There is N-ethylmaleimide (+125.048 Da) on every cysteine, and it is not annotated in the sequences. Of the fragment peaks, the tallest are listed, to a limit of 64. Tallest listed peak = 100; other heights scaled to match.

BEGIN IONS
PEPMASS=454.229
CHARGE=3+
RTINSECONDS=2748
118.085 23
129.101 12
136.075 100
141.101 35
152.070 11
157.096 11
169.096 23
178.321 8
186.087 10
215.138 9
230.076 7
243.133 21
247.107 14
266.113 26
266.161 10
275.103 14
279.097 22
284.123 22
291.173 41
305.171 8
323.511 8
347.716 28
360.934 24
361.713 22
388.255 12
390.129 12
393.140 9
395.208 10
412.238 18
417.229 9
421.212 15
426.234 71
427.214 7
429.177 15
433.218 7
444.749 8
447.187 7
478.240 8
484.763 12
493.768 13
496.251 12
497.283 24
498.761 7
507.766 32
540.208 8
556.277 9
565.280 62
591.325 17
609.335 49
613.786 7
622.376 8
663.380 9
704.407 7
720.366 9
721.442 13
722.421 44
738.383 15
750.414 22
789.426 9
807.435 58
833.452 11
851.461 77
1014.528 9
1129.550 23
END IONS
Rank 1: KHETILEYDNV
Conf.: weak
Not ruled out: KHETIIEYDNV [weak]
Neutral mass: 1359.665 Da
Peak labels for the leading candidate:
136.075 imm. Y
851.461 b7
426.234 b7++
565.280 b9++
609.335 b5
722.421 b6
507.766 b8++
1129.550 b9
118.085 y1
279.097 int YD
361.713 b6++
243.133 int LE
591.325 b5-H2O
496.251 b4
833.452 b7-H2O
266.161 b2
215.138 int TI
556.277 b9-H2O++
417.229 b7-H2O++
393.140 int YDN
1014.528 b8
305.171 b5++
478.240 b4-H2O
613.786 b10-NH3++
704.407 b6-H2O
230.076 int DN
498.761 b8-H2O++

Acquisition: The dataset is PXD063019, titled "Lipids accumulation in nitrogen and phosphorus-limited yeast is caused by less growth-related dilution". The study's record names Yarrowia lipolytica and Rhodotorula toruloides. Sample details: strain: IFO0880; material: cells; method: label-free data-dependent acquisition, Orbitrap Fusion Lumos. Protein cleavage by trypsin. These are HCD spectra.